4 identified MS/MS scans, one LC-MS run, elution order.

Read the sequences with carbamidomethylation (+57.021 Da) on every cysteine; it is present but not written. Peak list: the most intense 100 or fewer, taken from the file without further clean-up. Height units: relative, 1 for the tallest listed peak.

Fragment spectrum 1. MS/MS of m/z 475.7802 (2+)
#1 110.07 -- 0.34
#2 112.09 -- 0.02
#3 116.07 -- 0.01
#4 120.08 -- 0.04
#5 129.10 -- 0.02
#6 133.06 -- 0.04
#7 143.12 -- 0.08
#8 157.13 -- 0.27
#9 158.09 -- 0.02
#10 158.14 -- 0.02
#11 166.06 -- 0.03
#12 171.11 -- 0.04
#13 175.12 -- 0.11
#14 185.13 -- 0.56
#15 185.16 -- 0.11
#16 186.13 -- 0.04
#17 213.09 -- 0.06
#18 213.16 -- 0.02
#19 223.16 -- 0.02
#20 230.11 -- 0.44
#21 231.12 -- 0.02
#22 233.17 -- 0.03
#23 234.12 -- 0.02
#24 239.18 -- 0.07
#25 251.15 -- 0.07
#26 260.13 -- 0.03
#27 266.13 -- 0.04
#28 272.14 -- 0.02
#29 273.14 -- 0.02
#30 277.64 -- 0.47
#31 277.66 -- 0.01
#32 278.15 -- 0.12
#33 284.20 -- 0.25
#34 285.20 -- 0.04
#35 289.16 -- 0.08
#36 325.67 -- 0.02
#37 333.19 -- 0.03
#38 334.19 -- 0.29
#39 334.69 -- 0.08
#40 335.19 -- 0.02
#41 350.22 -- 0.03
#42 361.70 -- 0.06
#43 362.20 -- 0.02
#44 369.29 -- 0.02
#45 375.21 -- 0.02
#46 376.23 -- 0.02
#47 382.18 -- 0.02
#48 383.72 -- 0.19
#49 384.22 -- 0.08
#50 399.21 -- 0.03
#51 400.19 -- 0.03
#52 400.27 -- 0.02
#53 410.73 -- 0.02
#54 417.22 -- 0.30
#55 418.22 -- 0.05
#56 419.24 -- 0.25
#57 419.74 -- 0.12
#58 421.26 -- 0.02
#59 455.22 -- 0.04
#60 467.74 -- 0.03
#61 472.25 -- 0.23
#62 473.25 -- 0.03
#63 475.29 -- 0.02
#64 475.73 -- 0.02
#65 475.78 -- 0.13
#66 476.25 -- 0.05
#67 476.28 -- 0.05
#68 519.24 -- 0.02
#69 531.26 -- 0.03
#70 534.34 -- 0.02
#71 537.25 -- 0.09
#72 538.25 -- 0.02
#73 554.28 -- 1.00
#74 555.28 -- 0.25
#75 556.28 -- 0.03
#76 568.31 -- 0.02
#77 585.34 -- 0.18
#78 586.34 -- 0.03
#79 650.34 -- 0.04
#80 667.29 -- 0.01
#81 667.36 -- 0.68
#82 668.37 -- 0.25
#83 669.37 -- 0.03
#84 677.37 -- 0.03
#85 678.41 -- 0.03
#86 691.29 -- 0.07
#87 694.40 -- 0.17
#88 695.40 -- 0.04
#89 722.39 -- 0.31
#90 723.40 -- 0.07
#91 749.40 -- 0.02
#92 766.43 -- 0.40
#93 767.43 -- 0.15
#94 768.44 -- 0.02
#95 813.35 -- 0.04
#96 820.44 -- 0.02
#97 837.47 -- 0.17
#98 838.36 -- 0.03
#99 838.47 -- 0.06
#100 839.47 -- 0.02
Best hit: LAVIHQNR
Match confidence: almost certain
Modified residues: none; Backbone bonds with an ion: 7 of 7; Protein match: Gfo/Idh/MocA family oxidoreductase (GQ588_13370, A0A857DLT1); Residues: 120-127; Organism: Dehalobacter restrictus; Stretches of unproven order: none
Fragment assignments: {"110.07": "imm H", "112.09": "imm R-NH3", "143.12": "int AV-CO", "157.13": "a2+", "158.09": "y1-NH3+", "158.14": "a2+ isotope", "171.11": "int AV", "175.12": "y1+", "185.13": "b2+", "185.16": "int VI-CO", "186.13": "b2+ isotope", "213.16": "int VI", "223.16": "int IH-CO", "251.15": "int IH", "266.13": "int HQ", "272.14": "y2-NH3+", "277.64": "y4++", "278.15": "y4++ isotope", "284.20": "b3+", "285.20": "b3+ isotope", "289.16": "y2+", "325.67": "y5-NH3++", "334.19": "y5++", "334.69": "y5++ isotope", "335.19": "y5++ 2nd isotope", "350.22": "int VIH", "375.21": "y6-NH3++", "383.72": "y6++", "384.22": "y6++ isotope", "399.21": "y3-H2O+", "400.19": "y3-NH3+", "410.73": "y7-NH3++", "417.22": "y3+", "418.22": "y3+ isotope", "419.24": "y7++", "419.74": "y7++ isotope", "421.26": "int AVIH", "475.78": "precursor++", "476.28": "precursor++ isotope", "534.34": "b5+", "537.25": "y4-NH3+", "538.25": "y4-NH3+ isotope", "554.28": "y4+", "555.28": "y4+ isotope", "556.28": "y4+ 2nd isotope", "667.36": "y5+", "668.37": "y5+ isotope", "669.37": "y5+ 2nd isotope", "749.40": "y6-NH3+", "766.43": "y6+", "767.43": "y6+ isotope", "768.44": "y6+ 2nd isotope", "820.44": "y7-NH3+", "837.47": "y7+", "838.47": "y7+ isotope", "839.47": "y7+ 2nd isotope"}

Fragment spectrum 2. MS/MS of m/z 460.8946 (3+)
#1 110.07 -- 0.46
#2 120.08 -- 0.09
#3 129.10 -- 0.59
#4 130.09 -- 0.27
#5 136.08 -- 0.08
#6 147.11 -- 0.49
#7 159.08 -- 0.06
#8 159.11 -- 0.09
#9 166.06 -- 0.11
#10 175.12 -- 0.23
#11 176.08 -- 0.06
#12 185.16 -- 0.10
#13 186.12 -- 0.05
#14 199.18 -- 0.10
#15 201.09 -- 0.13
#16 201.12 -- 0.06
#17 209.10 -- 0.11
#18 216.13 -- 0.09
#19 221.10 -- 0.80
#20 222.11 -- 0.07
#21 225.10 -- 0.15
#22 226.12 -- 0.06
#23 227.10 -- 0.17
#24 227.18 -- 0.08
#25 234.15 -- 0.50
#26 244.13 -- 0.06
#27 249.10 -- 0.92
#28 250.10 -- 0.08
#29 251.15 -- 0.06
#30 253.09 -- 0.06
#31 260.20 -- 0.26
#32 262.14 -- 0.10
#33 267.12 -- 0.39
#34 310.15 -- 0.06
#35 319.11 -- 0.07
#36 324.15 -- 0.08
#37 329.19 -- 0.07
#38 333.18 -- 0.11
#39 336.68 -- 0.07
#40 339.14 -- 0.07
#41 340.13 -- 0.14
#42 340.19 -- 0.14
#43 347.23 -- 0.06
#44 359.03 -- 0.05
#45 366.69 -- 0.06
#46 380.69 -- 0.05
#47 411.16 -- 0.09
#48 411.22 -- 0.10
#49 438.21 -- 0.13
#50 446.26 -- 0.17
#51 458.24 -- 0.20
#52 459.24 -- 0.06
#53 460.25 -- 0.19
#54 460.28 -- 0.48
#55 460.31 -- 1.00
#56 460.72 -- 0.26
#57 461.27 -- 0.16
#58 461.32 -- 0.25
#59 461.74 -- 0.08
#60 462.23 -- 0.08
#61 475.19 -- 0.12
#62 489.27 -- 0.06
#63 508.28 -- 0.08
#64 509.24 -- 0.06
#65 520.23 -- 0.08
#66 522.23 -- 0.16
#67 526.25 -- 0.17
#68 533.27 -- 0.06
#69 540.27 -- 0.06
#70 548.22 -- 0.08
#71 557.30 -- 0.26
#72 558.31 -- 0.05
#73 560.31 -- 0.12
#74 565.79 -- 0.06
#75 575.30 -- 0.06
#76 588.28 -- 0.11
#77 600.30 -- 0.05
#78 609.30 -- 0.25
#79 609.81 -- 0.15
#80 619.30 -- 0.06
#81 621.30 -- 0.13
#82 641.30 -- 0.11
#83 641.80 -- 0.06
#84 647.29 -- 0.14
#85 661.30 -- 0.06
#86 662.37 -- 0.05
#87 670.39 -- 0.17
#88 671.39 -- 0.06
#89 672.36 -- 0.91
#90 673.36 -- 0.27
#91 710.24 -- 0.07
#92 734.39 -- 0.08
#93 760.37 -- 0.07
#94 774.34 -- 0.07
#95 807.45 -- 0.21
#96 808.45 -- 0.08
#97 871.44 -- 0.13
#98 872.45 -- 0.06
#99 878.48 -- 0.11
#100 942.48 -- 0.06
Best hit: VSDHAHLVEAM[Oxidation]R
Match confidence: highly likely
Modified residues: oxidation on M11; Backbone bonds with an ion: 8 of 11; Protein match: Chemotaxis protein (GQ588_03170, A0A857DFY5); Residues: 62-73; Organism: Dehalobacter restrictus; Stretches of unproven order: S2-D3, E9-M11
Fragment assignments: {"110.07": "imm H", "159.11": "a2+", "175.12": "y1+", "324.15": "b6++", "329.19": "y3-CH4SO+", "380.69": "b7++", "458.24": "y4-CH4SO+", "459.24": "y4-CH4SO+ isotope", "508.28": "y9-CH4SO++", "522.23": "y4+", "540.27": "y9++", "557.30": "y5-CH4SO+", "558.31": "y5-CH4SO+ isotope", "609.30": "y11-CH4SO++", "609.81": "y11-CH4SO++ isotope", "619.30": "a6+", "621.30": "y5+", "641.30": "y11++", "641.80": "y11++ isotope", "647.29": "b6+", "670.39": "y6-CH4SO+", "671.39": "y6-CH4SO+ isotope", "734.39": "y6+", "760.37": "b7+", "807.45": "y7-CH4SO+", "808.45": "y7-CH4SO+ isotope", "871.44": "y7+", "872.45": "y7+ isotope", "878.48": "y8-CH4SO+", "942.48": "y8+"}

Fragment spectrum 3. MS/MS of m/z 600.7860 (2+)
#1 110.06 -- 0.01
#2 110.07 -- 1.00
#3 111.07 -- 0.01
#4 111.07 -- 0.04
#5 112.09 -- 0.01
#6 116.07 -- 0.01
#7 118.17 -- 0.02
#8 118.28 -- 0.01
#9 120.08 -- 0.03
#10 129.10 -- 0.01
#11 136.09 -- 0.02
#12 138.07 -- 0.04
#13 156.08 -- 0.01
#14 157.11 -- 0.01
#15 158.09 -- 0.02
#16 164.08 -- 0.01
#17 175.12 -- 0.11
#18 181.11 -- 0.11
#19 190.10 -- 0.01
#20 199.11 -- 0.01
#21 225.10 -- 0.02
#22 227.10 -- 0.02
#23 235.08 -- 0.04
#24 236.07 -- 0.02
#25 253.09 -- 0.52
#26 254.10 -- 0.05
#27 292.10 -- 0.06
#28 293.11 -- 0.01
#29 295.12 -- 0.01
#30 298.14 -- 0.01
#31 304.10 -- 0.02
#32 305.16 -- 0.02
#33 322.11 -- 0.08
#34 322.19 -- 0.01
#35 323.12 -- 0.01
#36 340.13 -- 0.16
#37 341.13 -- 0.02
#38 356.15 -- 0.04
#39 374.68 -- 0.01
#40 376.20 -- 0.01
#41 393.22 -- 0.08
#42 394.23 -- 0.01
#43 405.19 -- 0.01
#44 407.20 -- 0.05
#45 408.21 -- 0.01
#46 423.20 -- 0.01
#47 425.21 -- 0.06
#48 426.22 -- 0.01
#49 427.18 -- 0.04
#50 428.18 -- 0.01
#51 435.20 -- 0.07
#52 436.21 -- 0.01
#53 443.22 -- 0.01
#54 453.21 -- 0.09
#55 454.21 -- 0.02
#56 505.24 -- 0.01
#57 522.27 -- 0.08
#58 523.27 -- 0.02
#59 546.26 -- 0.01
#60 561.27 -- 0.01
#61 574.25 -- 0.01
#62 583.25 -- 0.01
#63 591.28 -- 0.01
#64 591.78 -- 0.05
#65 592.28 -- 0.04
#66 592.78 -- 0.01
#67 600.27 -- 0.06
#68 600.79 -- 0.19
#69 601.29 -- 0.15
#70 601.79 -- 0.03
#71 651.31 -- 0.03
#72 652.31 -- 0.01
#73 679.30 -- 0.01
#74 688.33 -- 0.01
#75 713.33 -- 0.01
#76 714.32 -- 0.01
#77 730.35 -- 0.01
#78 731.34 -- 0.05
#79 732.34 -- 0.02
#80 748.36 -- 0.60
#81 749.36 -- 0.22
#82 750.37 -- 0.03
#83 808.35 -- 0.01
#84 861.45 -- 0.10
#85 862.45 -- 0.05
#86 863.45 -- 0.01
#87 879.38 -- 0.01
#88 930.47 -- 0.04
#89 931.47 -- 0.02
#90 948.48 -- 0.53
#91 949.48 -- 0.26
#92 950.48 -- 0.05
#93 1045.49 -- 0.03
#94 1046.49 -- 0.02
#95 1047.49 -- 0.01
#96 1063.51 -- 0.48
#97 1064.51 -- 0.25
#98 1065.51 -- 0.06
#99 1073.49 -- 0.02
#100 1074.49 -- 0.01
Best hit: HDSLPEEAFR
Match confidence: almost certain
Modified residues: none; Backbone bonds with an ion: 9 of 9; Protein match: ATP synthase subunit beta (atpD, A0A857DMA9); Residues: 440-449; Organism: Dehalobacter restrictus; Stretches of unproven order: none
Fragment assignments: {"110.07": "imm H", "111.07": "imm H isotope", "112.09": "imm R-NH3", "120.08": "imm F", "157.11": "y1-H2O+", "158.09": "y1-NH3+", "175.12": "y1+", "199.11": "int PE-CO", "225.10": "a2+", "227.10": "int PE", "235.08": "b2-H2O+", "253.09": "b2+", "254.10": "b2+ isotope", "305.16": "y2-NH3+", "322.11": "b3-H2O+", "322.19": "y2+", "323.12": "b3-H2O+ isotope", "340.13": "b3+", "341.13": "b3+ isotope", "356.15": "int PEE", "374.68": "y6++", "376.20": "y3-NH3+", "393.22": "y3+", "394.23": "y3+ isotope", "425.21": "a4+", "426.22": "a4+ isotope", "427.18": "int PEEA", "428.18": "int PEEA isotope", "435.20": "b4-H2O+", "436.21": "b4-H2O+ isotope", "453.21": "b4+", "454.21": "b4+ isotope", "505.24": "y4-NH3+", "522.27": "y4+", "523.27": "y4+ isotope", "574.25": "int PEEAF", "591.78": "precursor-H2O++", "592.28": "precursor-H2O++ isotope", "592.78": "precursor-H2O++ 2nd isotope", "600.79": "precursor++", "601.29": "precursor++ isotope", "601.79": "precursor++ 2nd isotope", "651.31": "y5+", "652.31": "y5+ isotope", "679.30": "b6+", "730.35": "y6-H2O+", "731.34": "y6-NH3+", "732.34": "y6-NH3+ isotope", "748.36": "y6+", "749.36": "y6+ isotope", "750.37": "y6+ 2nd isotope", "808.35": "b7+", "861.45": "y7+", "862.45": "y7+ isotope", "863.45": "y7+ 2nd isotope", "879.38": "b8+", "930.47": "y8-H2O+", "931.47": "y8-H2O+ isotope", "948.48": "y8+", "949.48": "y8+ isotope", "950.48": "y8+ 2nd isotope", "1045.49": "y9-H2O+", "1046.49": "y9-H2O+ isotope", "1047.49": "y9-H2O+ 2nd isotope", "1063.51": "y9+", "1064.51": "y9+ isotope", "1065.51": "y9+ 2nd isotope"}

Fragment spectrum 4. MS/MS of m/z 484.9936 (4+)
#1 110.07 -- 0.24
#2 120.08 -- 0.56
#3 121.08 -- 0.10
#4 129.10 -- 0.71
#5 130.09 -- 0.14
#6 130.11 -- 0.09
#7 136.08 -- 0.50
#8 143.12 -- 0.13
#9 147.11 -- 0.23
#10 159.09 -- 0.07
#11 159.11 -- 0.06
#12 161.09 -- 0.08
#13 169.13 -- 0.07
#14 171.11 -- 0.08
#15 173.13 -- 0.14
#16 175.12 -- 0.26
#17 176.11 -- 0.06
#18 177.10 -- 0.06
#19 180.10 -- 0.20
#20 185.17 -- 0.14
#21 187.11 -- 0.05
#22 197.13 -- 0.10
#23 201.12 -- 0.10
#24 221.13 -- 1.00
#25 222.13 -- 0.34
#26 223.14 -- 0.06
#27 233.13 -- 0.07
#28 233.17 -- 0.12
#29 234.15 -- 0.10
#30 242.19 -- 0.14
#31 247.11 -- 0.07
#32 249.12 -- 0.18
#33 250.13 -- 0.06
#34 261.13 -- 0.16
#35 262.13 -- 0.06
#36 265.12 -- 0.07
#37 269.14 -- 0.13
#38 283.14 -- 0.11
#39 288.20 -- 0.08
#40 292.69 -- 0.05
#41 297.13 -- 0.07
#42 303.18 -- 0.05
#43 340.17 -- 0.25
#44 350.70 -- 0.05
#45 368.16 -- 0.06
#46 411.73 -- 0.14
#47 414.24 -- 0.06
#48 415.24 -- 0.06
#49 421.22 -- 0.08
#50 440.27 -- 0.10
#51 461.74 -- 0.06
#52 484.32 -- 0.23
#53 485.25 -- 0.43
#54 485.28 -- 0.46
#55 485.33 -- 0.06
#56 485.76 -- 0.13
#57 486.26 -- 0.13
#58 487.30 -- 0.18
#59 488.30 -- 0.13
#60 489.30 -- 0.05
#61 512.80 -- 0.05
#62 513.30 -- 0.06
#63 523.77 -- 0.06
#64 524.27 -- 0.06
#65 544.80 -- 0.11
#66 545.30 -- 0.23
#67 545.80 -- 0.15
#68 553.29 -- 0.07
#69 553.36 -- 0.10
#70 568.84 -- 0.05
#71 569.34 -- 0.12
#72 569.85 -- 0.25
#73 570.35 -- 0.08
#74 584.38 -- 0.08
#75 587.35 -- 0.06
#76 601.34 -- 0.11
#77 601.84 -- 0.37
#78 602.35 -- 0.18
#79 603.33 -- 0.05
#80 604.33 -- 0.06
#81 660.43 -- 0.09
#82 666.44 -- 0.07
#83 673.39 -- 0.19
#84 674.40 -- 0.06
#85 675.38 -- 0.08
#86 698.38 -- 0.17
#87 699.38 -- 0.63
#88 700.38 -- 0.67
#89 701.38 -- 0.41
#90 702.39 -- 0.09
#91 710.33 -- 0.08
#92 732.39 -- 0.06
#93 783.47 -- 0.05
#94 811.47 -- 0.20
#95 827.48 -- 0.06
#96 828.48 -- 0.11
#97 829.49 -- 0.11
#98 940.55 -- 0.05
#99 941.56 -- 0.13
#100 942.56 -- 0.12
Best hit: IVDDM[Oxidation]ELM[Oxidation]EYLIHRK
Match confidence: highly likely
Modified residues: oxidation on M5 and oxidation on M8; Backbone bonds with an ion: 5 of 14; Stretches of unproven order: I1-L7, M8-Y10, H13-R14
Fragment assignments: {"110.07": "imm H", "129.10": "y1-H2O+", "130.09": "y1-NH3+", "130.11": "y1-H2O+ isotope", "136.08": "imm Y", "147.11": "y1+", "185.17": "a2+", "440.27": "y3+", "553.29": "y8++", "553.36": "y4+", "666.44": "y5+"}
Likely interfering peptide: TFLM[Oxidation]LKPDAIQR, 3+, precursor 483.60. Ions: y1+ 175.12, b2+ 249.12, y2+ 303.18, y4+ 487.30, y6+ 699.38, y7+ 827.48, y8+ 940.55

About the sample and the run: Sample from Dehalobacter restrictus. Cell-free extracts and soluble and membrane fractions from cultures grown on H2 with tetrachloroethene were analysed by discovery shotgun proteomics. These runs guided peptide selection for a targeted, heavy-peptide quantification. The proteins underwent trypsin digestion. Measured on Orbitrap Exploris 480 (HCD).